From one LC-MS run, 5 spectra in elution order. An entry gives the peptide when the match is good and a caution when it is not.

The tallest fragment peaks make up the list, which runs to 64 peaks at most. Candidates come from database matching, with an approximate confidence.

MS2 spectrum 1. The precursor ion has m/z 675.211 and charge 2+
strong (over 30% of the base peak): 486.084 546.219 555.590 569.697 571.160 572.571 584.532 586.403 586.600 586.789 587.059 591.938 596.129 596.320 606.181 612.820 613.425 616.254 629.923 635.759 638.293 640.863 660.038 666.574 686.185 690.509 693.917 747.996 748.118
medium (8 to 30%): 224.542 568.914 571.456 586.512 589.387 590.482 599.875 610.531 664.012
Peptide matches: no confident match
Precursor neutral mass: 1348.407 Da

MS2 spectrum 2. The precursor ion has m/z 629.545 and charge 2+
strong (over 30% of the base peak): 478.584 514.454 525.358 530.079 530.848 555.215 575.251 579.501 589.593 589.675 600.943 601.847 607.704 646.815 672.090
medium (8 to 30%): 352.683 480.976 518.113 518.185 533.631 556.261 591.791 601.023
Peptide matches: no peptide assigned
Precursor neutral mass: 1257.075 Da

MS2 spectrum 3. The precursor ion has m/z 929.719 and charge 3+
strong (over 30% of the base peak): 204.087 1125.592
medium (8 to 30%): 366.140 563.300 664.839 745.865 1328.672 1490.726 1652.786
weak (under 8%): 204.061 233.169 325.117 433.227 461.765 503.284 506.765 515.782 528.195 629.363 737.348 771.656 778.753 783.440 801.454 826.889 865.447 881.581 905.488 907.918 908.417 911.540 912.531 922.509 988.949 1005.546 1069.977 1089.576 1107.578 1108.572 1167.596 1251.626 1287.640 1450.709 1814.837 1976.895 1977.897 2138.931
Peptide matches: unidentified
Precursor neutral mass: 2786.135 Da

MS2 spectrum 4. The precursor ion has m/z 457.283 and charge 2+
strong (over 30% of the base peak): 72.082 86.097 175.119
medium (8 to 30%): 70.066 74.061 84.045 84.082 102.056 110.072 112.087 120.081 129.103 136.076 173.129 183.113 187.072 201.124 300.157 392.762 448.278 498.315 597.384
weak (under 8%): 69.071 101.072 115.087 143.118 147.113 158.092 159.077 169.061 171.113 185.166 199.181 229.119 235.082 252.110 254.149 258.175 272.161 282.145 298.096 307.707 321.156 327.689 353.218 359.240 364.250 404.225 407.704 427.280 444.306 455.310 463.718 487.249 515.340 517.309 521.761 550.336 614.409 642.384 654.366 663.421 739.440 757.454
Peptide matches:
1) EGIVALRR	90%
Organism: Mus musculus | Precursor neutral mass: 912.551 Da
Matched peaks: V immonium (72.082), E-H2O immonium (84.045), L/I immonium (86.097), a1 (102.056), R-NH3 immonium (112.087), internal-GI-CO (143.118), y1-NH3 (158.092), a2 (159.077), b2-H2O (169.061), internal-GI (171.113), y1 (175.119), b2 (187.072), y4++ (258.175), a3 (272.161), b3-H2O (282.145), b3 (300.157), y5++ (307.707), y6++ (364.250), y7++ (392.762), y3-NH3 (427.280), y3 (444.306), parent-H2O++ (448.278), y4-NH3 (498.315), y4 (515.340), y5-NH3 (597.384), y5 (614.409), b7 (739.440)

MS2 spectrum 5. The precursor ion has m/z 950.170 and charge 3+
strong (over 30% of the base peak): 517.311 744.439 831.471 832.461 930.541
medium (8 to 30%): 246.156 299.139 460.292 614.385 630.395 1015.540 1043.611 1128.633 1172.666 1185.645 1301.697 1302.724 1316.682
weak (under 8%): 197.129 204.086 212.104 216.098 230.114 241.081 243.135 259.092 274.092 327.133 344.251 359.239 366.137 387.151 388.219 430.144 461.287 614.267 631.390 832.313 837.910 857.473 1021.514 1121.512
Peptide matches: no reliable match
Precursor neutral mass: 2847.488 Da

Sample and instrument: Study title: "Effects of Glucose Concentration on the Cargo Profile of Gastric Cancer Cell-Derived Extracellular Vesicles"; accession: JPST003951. Taxon: Mus musculus. The sample: strain: GAN-KP gastric cancer cells; material: extracellular vesicles from conditioned medium. Digest: trypsin. Recorded on Q Exactive.